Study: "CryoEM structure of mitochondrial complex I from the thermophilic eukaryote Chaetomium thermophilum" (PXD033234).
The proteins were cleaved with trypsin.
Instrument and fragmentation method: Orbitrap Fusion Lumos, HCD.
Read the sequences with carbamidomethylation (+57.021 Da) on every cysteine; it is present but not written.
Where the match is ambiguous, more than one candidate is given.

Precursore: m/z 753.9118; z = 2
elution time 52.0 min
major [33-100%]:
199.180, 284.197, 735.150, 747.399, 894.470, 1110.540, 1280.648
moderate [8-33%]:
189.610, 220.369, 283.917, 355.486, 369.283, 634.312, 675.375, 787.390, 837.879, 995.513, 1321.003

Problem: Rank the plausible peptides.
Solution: LLGIDTFIETATGR
Est. probability: 99%

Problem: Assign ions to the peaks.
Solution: 634.31: y(6)+; 747.40: y(7)+; 894.47: y(8)+; 995.51: y(9)+; 1110.54: y(10)+; 1280.65: y(12)+; 284.20: b(3)+; 199.18: a(2)+